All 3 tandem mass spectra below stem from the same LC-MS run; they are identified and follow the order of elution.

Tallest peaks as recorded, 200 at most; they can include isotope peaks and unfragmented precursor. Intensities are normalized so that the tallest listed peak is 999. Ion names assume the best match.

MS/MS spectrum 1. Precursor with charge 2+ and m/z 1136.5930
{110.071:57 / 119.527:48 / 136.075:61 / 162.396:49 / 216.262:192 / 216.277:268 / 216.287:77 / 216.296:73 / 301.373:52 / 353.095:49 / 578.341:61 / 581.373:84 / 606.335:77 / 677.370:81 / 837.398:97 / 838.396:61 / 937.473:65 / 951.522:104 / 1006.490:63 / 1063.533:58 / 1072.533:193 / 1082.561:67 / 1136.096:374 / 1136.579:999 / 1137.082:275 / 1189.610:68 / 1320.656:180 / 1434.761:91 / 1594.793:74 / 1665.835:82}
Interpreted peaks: 581.373 (y5), 951.522 (y9), 1082.561 (y10), 1434.761 (y14), 1594.793 (y15), 1665.835 (y16), 937.473 (y18^2+), 606.335 (b6), 677.370 (b7), 837.398 (b8), 1189.610 (b12), 1320.656 (b13), 1006.490 (b20^2+), 578.341 (a6), 110.071 (H immonium), 838.396 (b8 13C)
Best hit: INAVAHAC[Carbamidomethyl]PAALMPGSEHLALK with an M+1 precursor
Assignment confidence: high
Other candidates: nothing close
Explained intensity: 32%; Cleavages seen: 8 of 21; Precursor neutral mass: 2271.171 Da (M+1 peak)

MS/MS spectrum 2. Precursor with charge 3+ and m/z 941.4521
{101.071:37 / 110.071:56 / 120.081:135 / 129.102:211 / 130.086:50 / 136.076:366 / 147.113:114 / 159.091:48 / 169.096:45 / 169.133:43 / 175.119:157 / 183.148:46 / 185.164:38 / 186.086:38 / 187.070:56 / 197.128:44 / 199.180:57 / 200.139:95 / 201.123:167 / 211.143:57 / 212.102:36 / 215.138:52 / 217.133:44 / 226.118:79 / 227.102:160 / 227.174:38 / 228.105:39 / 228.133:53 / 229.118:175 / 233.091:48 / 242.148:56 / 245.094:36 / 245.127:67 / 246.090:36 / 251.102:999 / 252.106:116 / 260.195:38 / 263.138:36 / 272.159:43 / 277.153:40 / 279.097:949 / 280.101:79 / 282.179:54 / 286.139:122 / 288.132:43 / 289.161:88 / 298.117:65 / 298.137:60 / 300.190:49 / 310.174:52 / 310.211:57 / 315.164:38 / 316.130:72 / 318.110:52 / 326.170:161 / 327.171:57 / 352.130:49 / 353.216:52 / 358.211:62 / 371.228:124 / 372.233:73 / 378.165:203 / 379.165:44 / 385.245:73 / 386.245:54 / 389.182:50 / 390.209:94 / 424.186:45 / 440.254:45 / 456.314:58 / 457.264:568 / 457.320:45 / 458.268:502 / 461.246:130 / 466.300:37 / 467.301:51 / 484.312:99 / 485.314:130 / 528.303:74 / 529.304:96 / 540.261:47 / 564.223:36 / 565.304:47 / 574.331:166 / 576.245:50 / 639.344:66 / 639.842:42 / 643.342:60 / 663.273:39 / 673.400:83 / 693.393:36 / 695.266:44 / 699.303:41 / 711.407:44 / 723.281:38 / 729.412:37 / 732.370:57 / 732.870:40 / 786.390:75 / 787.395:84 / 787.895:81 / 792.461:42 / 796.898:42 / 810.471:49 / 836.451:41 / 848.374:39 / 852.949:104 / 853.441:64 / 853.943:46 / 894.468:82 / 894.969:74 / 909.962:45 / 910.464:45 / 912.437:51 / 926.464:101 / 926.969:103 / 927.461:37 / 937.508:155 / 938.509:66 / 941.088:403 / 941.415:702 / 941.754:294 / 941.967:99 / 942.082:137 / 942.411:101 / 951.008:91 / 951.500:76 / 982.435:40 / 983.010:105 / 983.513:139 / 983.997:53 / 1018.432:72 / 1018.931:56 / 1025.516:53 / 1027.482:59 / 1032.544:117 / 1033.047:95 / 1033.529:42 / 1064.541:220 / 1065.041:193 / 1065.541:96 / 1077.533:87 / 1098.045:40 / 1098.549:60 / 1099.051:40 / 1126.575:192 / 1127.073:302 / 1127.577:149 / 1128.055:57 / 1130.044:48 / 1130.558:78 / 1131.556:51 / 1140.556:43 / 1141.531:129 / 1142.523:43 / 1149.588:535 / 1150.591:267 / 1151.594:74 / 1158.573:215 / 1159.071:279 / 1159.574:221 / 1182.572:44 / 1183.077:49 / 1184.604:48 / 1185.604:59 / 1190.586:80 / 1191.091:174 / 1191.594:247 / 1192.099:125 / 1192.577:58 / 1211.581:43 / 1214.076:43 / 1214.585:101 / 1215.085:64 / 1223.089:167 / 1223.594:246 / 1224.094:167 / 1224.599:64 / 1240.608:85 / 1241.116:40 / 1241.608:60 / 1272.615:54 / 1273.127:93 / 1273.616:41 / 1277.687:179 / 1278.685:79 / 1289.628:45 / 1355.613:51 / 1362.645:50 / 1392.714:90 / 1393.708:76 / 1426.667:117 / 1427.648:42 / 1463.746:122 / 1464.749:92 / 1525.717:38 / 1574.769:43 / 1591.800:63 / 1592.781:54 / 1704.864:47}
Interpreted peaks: 175.119 (y1), 289.161 (y2), 390.209 (y3), 461.246 (y4), 574.331 (y5), 926.464 (y16^2+), 983.010 (y17^2+), 1064.541 (y18^2+), 1158.573 (y20^2+), 1223.089 (y21^2+), 1272.615 (y22^2+), 279.097 (b2), 378.165 (b3), 564.223 (b5), 695.266 (b6), 1214.076 (y21-H2O^2+), 1214.585 (y21-NH3^2+), 251.102 (a2), 286.139 (int(VEG)), 315.164 (int(ADK)), 318.110 (int(EGM)), 352.130 (int(GMY)), 101.071 (Q immonium), 136.076 (Y immonium), 252.106 (a2 13C), 280.101 (b2 13C), 379.165 (b3 13C), 926.969 (y16^2+ 13C), 983.513 (y17^2+ 13C), 1065.041 (y18^2+ 13C), 1065.541 (y18^2+ 13C2), 1159.071 (y20^2+ 13C), 1159.574 (y20^2+ 13C2), 1215.085 (y21-NH3^2+ 13C), 1223.594 (y21^2+ 13C), 1224.094 (y21^2+ 13C2), 1224.599 (y21^2+ 13C3), 1273.127 (y22^2+ 13C)
Best hit: DYVEGMYLMLQADKADT[Formyl]YLLATNR
Assignment confidence: high
Other candidates: nothing close
Explained intensity: 31%; Cleavages seen: 12 of 23; Precursor neutral mass: 2821.334 Da

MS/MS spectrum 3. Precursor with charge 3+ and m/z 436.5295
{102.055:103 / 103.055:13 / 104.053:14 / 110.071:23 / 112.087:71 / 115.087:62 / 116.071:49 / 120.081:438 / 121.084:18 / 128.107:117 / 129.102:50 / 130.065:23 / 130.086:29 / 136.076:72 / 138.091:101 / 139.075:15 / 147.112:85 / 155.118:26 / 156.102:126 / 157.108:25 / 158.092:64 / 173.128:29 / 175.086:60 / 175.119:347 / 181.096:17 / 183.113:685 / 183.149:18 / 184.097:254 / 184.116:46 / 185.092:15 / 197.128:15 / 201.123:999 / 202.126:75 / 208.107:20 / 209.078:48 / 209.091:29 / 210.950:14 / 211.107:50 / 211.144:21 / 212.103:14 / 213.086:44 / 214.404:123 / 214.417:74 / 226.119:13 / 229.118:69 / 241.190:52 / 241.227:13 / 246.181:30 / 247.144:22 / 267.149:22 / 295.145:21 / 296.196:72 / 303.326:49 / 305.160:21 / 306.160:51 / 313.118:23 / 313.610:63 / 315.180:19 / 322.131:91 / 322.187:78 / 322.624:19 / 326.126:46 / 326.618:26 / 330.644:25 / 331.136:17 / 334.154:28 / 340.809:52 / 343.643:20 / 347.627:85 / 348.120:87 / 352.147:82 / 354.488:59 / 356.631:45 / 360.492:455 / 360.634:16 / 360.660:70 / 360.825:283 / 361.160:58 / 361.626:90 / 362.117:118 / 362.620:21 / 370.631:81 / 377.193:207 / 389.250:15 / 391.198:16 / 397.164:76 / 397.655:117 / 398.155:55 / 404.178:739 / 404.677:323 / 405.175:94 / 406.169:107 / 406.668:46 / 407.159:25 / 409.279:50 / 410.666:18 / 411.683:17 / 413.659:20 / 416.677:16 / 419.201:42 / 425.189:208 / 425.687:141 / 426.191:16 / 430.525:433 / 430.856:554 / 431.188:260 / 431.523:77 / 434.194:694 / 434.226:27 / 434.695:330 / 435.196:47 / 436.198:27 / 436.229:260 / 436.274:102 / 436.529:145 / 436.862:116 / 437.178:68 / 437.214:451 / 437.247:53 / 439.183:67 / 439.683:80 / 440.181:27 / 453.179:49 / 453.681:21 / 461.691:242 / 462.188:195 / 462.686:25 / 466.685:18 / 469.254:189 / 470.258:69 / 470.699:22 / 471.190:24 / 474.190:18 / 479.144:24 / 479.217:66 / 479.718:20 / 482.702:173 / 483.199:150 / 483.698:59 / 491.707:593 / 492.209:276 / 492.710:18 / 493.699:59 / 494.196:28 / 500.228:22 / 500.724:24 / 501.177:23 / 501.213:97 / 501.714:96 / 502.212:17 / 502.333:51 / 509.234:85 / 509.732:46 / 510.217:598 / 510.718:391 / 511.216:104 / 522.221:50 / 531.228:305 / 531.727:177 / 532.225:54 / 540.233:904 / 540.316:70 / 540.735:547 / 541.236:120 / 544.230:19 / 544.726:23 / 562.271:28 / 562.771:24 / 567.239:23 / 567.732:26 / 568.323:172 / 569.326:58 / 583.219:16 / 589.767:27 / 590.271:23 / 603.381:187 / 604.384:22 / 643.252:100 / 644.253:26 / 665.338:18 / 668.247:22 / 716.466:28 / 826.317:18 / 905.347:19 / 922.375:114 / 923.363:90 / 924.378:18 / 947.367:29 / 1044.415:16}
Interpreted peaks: 175.119 (y1), 322.187 (y2), 469.254 (y3), 568.323 (y4), 491.707 (y7^2+), 540.233 (y8^2+), 360.492 (y8^3+), 589.767 (y9^2+), 229.118 (b2), 479.144 (b4), 157.108 (y1-H2O), 158.092 (y1-NH3), 305.160 (y2-NH3), 665.338 (y5-NH3), 482.702 (y7-H2O^2+), 531.228 (y8-H2O^2+), 211.107 (b2-H2O), 102.055 (a1), 201.123 (a2), 430.525 (precursor-H2O^3+), 430.856 (precursor-NH3^3+), 436.529 (precursor^3+), 112.087 (R-NH3 immonium), 120.081 (F immonium), 121.084 (F immonium 13C), 202.126 (a2 13C), 360.825 (y8^3+ 13C), 361.160 (y8^3+ 13C2), 431.188 (precursor-NH3^3+ 13C), 431.523 (precursor-NH3^3+ 13C2), 436.862 (precursor^3+ 13C), 470.258 (y3 13C), 483.199 (y7-H2O^2+ 13C), 483.698 (y7-H2O^2+ 13C2), 492.209 (y7^2+ 13C), 492.710 (y7^2+ 13C2), 531.727 (y8-H2O^2+ 13C), 532.225 (y8-H2O^2+ 13C2), 540.735 (y8^2+ 13C), 541.236 (y8^2+ 13C2), 569.326 (y4 13C), 590.271 (y9^2+ 13C)
Best hit: EVPDFNVFFR, carrying a calcium ion in place of two protons (+37.947 Da) at an undetermined site
Assignment confidence: high
Other candidates: nothing close
Precursor neutral mass: 1306.567 Da

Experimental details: Metaproteogenomic study of filamentous chemosynthetic microbial biofilms at a shallow-water CO2/H2S gas vent, comparing a young biofilm (grown 4 days on glass slides) with an established filament community on rocks. One sample of each stage was analysed by label-free metaproteomics, with metagenomes used for protein identification. Experimental condition: organism: microbial mat metagenome (Epsilon- and Gammaproteobacteria); material: filamentous microbial biofilm; setting: shallow-water marine gas vent, about 3 m depth; extract: total protein, Laemmli buffer and urea, in-gel trypsin digest; method: label-free nanoLC-MS/MS, C18, Q Exactive HF, data-dependent acquisition. Enzymatic digestion was performed using trypsin.